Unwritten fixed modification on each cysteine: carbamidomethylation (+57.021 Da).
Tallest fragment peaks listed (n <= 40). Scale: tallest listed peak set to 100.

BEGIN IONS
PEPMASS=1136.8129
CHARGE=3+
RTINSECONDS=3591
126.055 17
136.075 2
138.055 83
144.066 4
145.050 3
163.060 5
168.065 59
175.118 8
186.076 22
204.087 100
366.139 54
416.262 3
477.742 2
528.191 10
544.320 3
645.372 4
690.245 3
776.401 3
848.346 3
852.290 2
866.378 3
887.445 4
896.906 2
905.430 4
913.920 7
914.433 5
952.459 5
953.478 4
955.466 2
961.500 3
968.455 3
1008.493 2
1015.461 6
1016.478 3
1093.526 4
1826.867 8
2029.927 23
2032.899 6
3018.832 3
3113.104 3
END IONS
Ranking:
  GTFTDCALAN[Glycan:HexNAc3Hex6]MTQQIR, fairly high
Chemical formula: C135H222N26O71S2; Calculated mass: 3407.4002 Da; Precursor error: +4.9 ppm; Bond coverage: 6 of 15; Precursor neutral mass: 3407.417 Da; Residues the ladder does not order: G1-L8, A9-N10, Q14-I15
Fragment annotation: 138.055 = HexNAc fragment oxonium, 144.066 = HexNAc fragment oxonium, 168.065 = HexNAc-2H2O oxonium, 175.118 = y1, 186.076 = HexNAc-H2O oxonium, 204.087 = HexNAc oxonium, 366.139 = HexHexNAc oxonium, 416.262 = y3, 528.191 = Hex2HexNAc oxonium, 544.320 = y4, 645.372 = y5, 776.401 = y6, 848.346 = b8-H2O, 866.378 = b8, 913.920 = Y0^2+, 961.500 = y8, 1015.461 = Y1^2+, 1826.867 = Y0, 2029.927 = Y1

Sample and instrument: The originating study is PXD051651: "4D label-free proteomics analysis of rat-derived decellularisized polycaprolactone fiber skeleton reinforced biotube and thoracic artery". Derived from Rattus norvegicus. Conditions of this sample: material: decellularized polycaprolactone fiber reinforced biotube. Digestion: trypsin. The fragmentation method was HCD, and the measurements were made on Orbitrap Fusion.